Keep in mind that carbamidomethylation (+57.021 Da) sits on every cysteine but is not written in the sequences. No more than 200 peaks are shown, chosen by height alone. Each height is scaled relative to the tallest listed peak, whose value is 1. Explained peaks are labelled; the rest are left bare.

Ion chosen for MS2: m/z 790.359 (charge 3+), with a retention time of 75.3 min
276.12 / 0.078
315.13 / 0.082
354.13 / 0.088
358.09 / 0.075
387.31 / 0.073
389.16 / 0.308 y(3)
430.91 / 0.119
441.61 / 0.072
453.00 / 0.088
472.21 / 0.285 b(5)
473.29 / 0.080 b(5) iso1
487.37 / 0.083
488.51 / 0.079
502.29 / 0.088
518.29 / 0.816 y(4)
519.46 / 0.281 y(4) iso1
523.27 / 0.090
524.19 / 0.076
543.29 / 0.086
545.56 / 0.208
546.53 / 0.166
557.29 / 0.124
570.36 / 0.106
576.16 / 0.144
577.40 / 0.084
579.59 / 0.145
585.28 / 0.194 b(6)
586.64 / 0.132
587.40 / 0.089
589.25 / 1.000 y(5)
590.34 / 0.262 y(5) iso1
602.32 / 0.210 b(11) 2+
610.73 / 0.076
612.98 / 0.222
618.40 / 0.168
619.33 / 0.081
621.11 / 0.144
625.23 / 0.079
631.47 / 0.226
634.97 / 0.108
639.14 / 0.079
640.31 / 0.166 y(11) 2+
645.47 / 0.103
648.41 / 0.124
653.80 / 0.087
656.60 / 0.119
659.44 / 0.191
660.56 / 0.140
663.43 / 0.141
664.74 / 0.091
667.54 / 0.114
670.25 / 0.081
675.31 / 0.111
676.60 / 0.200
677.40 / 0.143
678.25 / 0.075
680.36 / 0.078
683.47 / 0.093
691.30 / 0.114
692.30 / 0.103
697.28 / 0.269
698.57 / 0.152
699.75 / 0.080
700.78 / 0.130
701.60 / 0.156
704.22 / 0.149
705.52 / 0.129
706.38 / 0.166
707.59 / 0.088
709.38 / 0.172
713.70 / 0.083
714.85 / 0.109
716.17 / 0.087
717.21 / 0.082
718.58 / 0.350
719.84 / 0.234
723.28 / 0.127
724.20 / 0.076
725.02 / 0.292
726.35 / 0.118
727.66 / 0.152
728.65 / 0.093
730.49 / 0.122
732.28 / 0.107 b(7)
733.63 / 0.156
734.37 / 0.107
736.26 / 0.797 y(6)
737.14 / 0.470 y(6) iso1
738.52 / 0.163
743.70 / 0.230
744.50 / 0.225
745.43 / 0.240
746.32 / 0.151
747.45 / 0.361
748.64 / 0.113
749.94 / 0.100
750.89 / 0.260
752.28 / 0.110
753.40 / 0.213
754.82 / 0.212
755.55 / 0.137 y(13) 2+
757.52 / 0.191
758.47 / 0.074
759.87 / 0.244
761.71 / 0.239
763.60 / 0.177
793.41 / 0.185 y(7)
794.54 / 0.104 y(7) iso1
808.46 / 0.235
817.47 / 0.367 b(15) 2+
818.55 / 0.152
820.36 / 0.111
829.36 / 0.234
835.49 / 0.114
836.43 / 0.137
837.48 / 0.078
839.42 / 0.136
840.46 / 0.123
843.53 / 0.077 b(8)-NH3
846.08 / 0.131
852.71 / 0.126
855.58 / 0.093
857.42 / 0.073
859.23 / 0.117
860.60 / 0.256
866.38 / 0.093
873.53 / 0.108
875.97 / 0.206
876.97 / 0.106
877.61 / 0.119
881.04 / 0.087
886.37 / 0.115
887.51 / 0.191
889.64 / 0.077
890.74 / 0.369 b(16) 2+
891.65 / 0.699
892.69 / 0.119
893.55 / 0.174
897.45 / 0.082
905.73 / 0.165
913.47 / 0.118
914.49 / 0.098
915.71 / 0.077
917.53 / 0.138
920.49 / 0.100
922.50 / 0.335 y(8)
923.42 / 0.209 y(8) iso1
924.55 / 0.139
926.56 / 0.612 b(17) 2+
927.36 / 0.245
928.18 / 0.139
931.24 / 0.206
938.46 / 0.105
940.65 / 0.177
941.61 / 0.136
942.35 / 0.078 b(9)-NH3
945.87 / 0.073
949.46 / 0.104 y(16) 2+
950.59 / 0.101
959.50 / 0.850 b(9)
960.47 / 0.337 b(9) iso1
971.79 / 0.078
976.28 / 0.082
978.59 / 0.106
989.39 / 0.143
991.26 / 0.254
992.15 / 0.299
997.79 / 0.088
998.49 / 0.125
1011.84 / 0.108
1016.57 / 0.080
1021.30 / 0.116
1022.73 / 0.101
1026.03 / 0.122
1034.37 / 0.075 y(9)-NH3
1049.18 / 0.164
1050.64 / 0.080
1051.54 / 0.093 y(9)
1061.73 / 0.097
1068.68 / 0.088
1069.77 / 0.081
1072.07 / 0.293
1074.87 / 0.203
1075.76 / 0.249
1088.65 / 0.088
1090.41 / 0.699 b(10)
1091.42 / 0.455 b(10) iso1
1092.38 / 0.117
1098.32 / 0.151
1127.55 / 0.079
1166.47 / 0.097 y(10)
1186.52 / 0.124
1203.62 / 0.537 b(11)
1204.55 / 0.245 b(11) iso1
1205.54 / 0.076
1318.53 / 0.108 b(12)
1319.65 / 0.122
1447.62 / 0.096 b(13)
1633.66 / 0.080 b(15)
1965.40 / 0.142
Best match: EGADVLM(+15.99)QVMLDEEGFAES(+27.99)VR - 0.85
Mods: oxidation on M7 and formylation on S19 | Molecular formula: C99H157N25O38S2 | Explained intensity: 33% | Cleavages seen: 14 of 20 | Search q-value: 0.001 | From protein: Uncharacterized protein (TCDM_06825, V5BFQ6) | Measured neutral mass: 2368.055 Da | Residues whose order the peaks leave open: E1-V5, S19-R21

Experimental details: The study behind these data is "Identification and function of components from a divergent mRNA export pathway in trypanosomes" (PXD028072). Organism: Trypanosoma cruzi Dm28c. Experimental condition: strain: Dm28c; treatment: pull-down bait TcSub2. Protease for the digest: trypsin. Analysis was carried out on LTQ Orbitrap XL ETD. Fragment m/z values are accurate only to about 0.5.